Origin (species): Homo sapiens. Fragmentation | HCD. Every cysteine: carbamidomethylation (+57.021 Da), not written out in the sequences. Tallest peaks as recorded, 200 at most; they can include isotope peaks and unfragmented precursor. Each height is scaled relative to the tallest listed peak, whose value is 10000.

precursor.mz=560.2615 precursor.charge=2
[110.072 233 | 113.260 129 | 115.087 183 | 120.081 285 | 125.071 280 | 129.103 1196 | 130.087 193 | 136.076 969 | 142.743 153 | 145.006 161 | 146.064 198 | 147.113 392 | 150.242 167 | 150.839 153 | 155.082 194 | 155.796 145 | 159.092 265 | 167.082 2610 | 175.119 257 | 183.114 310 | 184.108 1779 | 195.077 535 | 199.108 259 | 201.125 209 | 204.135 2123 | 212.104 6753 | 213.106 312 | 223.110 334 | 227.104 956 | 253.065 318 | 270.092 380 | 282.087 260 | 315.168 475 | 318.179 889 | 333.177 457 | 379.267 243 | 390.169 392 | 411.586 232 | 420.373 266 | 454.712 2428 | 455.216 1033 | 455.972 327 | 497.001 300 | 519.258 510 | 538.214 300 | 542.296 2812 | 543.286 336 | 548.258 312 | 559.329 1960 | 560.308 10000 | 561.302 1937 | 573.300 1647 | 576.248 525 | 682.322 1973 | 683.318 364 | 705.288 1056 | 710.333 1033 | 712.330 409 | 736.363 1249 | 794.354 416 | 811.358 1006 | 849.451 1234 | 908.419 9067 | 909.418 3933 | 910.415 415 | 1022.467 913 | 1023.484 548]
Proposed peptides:
1) PNPEYWEGK (prob. 99%)
Mods: none
Calculated monoisotopic mass: 1118.5033 Da
Precursor error: +4.6 ppm
Share of listed intensity explained: 54%
Measured neutral mass: 1118.508 Da
Peak labels: 908.419 is y7; 212.104 is b2; 909.418 is y7 isotope; 454.712 is y7 2+; 204.135 is y2; 682.322 is y5; 184.108 is a2; 129.103 is y1-H2O; 705.288 is internal-PEYWE; 455.216 is y7 2+ isotope; 811.358 is y6; 136.076 is imm. Y; 227.104 is internal-PE; 1022.467 is y8; 195.077 is b2-NH3; 576.248 is internal-PEYW; 519.258 is y4; 315.168 is y3-H2O; 333.177 is y3; 910.415 is y7 2nd isotope; 390.169 is internal-PEY; 147.113 is y1; 213.106 is b2 isotope; 159.092 is imm. W; 199.108 is internal-PE-CO; 130.087 is y1-NH3